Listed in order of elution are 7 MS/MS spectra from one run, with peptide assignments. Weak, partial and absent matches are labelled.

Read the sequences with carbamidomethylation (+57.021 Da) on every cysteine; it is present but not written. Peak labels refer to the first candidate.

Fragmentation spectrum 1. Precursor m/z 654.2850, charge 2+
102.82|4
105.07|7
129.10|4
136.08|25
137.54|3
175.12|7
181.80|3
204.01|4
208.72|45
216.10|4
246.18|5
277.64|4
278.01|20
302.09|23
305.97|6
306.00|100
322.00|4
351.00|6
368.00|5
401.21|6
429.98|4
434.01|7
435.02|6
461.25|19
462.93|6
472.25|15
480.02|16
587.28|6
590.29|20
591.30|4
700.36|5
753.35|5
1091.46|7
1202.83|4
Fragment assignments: 175.12 = y1 +R; 401.21 = y3 +PE; 472.25 = y4 +A; 587.28 = y5 +D; 700.36 = y6 +I; 1091.46 = y9 +DM(+15.99)E; 216.10 = b2 +SQ
Top hit: SQDM(+15.99)EIDAPER selected as M+1
Certainty: fairly confident

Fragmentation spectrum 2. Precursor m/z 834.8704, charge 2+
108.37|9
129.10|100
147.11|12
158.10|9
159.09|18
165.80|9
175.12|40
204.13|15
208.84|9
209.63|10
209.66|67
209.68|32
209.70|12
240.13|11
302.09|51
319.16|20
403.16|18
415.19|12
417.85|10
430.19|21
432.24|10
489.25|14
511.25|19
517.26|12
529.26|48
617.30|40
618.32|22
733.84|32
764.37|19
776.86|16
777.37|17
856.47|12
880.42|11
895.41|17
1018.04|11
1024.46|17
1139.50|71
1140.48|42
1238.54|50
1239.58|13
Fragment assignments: 175.12 = y1 +R; 489.25 = y4 +GEQ; 617.30 = y6 +GA; 764.37 = y7 +F; 895.41 = y8 +M; 1024.46 = y9 +E; 1238.54 = y11 +VD; 776.86 = y14++ +GEK; 302.09 = b3 +DGE; 430.19 = b4 +K; 529.26 = b5 +V; 415.19 = y3-NH3; 511.25 = b5-H2O; 777.37 = y14++ iso1
Top hit: DGEKVDEMFGAGEQR selected as M+1
Certainty: confident

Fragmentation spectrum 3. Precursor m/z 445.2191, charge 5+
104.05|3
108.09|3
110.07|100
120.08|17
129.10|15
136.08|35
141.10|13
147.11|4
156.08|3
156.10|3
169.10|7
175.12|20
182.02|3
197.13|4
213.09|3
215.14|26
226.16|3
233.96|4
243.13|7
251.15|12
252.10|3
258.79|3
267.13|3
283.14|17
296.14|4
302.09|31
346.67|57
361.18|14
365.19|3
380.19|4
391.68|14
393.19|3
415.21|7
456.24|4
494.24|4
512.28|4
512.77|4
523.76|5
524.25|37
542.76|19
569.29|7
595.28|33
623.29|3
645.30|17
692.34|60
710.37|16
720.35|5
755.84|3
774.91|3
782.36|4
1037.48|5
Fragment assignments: 175.12 = y1 +R; 361.18 = y3 +GE; 524.25 = y4 +Y; 595.28 = y5 +A; 692.34 = y6 +P; 346.67 = y6++; 415.21 = y7++ +H; 494.24 = y9++ +SA; 542.76 = y10++ +P; 243.13 = b2 +LE; 569.29 = b9++; 782.36 = y14-H2O++; 215.14 = a2; 141.10 = int. PA-CO; 169.10 = int. PA; 213.09 = int. DP; 251.15 = int. LH; 296.14 = int. SAH; 380.19 = int. ELH; 393.19 = int. PSAH; 110.07 = H immonium; 120.08 = F immonium; 136.08 = Y immonium
Top hit: LELHFRPEDPSAHPAYGER selected as M+1
Certainty: confident

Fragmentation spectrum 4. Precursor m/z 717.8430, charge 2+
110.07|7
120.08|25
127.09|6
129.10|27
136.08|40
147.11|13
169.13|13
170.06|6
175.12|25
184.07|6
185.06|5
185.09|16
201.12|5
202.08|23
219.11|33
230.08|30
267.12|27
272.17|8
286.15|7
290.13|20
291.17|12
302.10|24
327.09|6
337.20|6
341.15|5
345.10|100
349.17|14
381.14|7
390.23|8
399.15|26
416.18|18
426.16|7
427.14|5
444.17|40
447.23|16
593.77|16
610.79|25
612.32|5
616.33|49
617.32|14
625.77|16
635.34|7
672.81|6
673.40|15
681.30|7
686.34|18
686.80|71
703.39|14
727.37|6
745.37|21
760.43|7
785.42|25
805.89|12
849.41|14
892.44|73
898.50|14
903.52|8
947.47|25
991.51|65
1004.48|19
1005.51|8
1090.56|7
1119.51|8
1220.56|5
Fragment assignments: 147.11 = y1 +K; 291.17 = y3 +GS; 390.23 = y4 +V; 616.33 = y6 +PE; 745.37 = y7 +E; 892.44 = y8 +F; 991.51 = y9 +V; 230.08 = b2 +NN(+0.98); 345.10 = b3 +D; 444.17 = b4 +V; 129.10 = y1-H2O; 327.09 = b3-H2O; 426.16 = b4-H2O; 427.14 = b4-NH3; 202.08 = a2; 416.18 = a4; 120.08 = F immonium
Top hit: NN(+0.98)DVVFEPEVGSK
Certainty: leaning
Close rivals: N(+0.98)NDVVFEPEVGSK, doubtful
Localization is not certain.

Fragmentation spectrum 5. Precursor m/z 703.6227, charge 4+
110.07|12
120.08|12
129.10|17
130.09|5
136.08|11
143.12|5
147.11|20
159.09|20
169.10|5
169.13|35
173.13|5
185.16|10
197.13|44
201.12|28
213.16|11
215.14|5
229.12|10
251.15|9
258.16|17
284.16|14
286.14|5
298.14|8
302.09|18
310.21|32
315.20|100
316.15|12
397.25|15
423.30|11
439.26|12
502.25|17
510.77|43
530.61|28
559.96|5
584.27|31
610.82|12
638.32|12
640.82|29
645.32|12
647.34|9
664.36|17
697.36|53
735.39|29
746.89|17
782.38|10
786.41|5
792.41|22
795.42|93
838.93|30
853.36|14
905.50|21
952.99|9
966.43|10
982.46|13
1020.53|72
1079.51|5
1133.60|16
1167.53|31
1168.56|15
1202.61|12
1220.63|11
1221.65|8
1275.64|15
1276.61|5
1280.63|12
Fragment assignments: 147.11 = y1 +K; 315.20 = y3 +PA; 645.32 = y6 +NTD; 782.38 = y7 +H; 982.46 = y9 +EA; 1167.53 = y11 +GQ; 584.27 = y11++; 1280.63 = y12 +L; 640.82 = y12++; 697.36 = y13++ +L; 746.89 = y14++ +V; 795.42 = y15++ +P; 530.61 = y15+++; 838.93 = y16++ +S; 952.99 = y18++ +DI; 664.36 = b5; 735.39 = b6 +A; 792.41 = b7 +G; 905.50 = b8 +I; 1020.53 = b9 +D; 510.77 = b9++; 1133.60 = b10 +I; 1220.63 = b11 +S; 610.82 = b11++; 129.10 = y1-H2O; 130.09 = y1-NH3; 201.12 = y2-NH3; 786.41 = y15-H2O++; 502.25 = b9-NH3++; 258.16 = a2; 169.10 = int. PA; 169.13 = int. PV-CO; 185.16 = int. VL-CO; 197.13 = int. PV; 213.16 = int. VL; 229.12 = int. ID; 251.15 = int. HL; 284.16 = int. SPV; 298.14 = int. DIS-H2O; 310.21 = int. PVL; 316.15 = int. DIS; 423.30 = int. PVLL; 110.07 = H immonium; 159.09 = W immonium
Top hit: WVQHLAGIDISPVLLGQEAHNTDPAK selected as M+2
Certainty: confident

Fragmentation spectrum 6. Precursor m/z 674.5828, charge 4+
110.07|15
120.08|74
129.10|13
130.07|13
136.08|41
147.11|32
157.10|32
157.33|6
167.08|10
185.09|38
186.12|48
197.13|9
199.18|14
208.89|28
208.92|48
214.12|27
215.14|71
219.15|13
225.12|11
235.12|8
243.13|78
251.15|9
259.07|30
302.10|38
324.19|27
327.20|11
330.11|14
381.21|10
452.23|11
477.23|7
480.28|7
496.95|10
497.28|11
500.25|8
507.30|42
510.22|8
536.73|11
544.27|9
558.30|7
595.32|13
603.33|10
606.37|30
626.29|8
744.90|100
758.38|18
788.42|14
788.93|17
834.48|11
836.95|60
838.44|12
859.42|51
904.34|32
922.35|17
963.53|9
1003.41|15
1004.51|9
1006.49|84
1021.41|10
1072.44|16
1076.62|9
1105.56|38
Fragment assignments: 147.11 = y1 +K; 507.30 = y4 +GFR; 606.37 = y5 +V; 834.48 = y7 +DI; 963.53 = y8 +E; 1076.62 = y9 +I; 603.33 = y10++ +E; 744.90 = y13++ +PSV; 496.95 = y13+++; 788.42 = y14++ +S; 836.95 = y15++ +P; 558.30 = y15+++; 922.35 = b8; 1021.41 = b9 +V; 129.10 = y1-H2O; 259.07 = b2-H2O; 330.11 = b3-H2O; 904.34 = b8-H2O; 1003.41 = b9-H2O; 381.21 = int. VPSP; 120.08 = F immonium; 497.28 = y13+++ iso1; 788.93 = y14++ iso1
Top hit: EM(+15.99)ASDKDEVPSPSVEIEDIVGFRK selected as M+2
Certainty: fairly confident

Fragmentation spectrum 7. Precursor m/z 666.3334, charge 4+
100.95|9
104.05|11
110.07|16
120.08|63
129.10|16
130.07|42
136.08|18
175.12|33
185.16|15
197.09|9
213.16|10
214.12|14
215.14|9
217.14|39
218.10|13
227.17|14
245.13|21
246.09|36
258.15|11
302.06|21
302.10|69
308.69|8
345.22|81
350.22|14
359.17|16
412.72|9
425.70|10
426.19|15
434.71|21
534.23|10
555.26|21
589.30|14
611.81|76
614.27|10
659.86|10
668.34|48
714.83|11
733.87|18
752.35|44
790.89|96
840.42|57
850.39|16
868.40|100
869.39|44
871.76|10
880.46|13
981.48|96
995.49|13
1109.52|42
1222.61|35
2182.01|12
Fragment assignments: 175.12 = y1 +R; 345.22 = y3 +LG; 589.30 = y5 +ED; 752.35 = y6 +Y; 880.46 = y7 +K; 995.49 = y8 +D; 1109.52 = y9 +N; 555.26 = y9++; 1222.61 = y10 +L; 611.81 = y10++; 668.34 = y11++ +L; 733.87 = y12++ +M; 790.89 = y13++ +N; 840.42 = y14++ +V; 213.16 = b2 +LV; 350.22 = b3 +H; 868.40 = b8; 434.71 = b8++; 981.48 = b9 +L; 850.39 = b8-H2O; 425.70 = b8-H2O++; 426.19 = b8-NH3++; 185.16 = a2; 214.12 = int. VN; 217.14 = int. ML-CO; 218.10 = int. NM-CO; 227.17 = int. LL; 245.13 = int. ML; 246.09 = int. NM; 258.15 = int. SGL; 104.05 = M immonium; 110.07 = H immonium; 136.08 = Y immonium
Top hit: LVHMENSGLVNMLLNDKYEDLGR selected as M+2
Certainty: confident

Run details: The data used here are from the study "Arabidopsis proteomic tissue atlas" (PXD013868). The sample material stems from Arabidopsis thaliana. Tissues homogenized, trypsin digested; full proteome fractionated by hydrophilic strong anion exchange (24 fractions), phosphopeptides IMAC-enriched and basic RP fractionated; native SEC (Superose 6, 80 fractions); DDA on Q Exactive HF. Sample conditions: strain: Columbia-0; genotype: wild type. The enzyme used for digestion was trypsin. Fragmentation was carried out by HCD, with Q Exactive HF as the instrument.